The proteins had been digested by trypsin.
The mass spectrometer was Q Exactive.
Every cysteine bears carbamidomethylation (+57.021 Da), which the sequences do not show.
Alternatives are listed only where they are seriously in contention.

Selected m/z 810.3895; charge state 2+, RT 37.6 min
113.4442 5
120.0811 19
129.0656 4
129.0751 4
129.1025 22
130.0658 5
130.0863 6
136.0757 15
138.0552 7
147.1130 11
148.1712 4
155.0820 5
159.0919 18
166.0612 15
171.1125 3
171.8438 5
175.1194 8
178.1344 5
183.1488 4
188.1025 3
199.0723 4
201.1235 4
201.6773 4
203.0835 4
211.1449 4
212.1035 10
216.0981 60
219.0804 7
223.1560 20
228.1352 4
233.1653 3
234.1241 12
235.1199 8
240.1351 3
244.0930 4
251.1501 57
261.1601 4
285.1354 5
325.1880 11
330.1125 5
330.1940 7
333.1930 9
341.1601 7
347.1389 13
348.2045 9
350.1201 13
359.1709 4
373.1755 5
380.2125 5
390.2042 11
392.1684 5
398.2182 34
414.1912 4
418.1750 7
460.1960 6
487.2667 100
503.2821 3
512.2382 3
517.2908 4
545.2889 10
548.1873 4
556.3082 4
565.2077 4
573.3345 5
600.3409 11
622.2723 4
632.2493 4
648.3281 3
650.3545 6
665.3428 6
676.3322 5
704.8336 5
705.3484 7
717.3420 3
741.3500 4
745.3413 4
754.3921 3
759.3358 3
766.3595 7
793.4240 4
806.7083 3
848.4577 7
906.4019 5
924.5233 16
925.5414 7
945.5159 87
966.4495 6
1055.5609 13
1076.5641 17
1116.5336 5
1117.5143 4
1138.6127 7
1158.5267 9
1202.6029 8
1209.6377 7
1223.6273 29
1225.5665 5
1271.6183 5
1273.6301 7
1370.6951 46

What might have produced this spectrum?
1) TNMAM(ox)MLPNLPGWK | 99%

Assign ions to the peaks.
| m/z | ion |
|---|---|
| 147.1130 | y1 |
| 333.1930 | y2 |
| 487.2667 | y4 |
| 600.3409 | y5 |
| 924.5233 | y8 |
| 1055.5609 | y9 |
| 1202.6029 | y10 |
| 1273.6301 | y11 |
| 216.0981 | b2 |
| 347.1389 | b3 |
| 418.1750 | b4 |
| 565.2077 | b5 |
| 906.4019 | b8 |
| 129.1025 | y1-H2O |
| 130.0863 | y1-NH3 |
| 1138.6127 | y10-CH4SO |
| 1209.6377 | y11-CH4SO |
| 199.0723 | b2-NH3 |
| 330.1125 | b3-NH3 |
| 548.1873 | b5-NH3 |
| 632.2493 | b6-CH4SO |
| 745.3413 | b7-CH4SO |
| 188.1025 | a2 |
| 325.1880 | LPN internal |
| 341.1601 | PGW internal |
| 350.1201 | MAM(ox) internal |
| 392.1684 | M(ox)ML internal |
| 665.3428 | PNLPGW internal |
| 159.0919 | imm W |
Probably co-isolated: LPHLGCGYAFINEK, 2+, precursor 809.90. Ions: b2 211.1449, b3 348.2045, y4 503.2821, y5 650.3545, b10 1116.5336, y10 1158.5267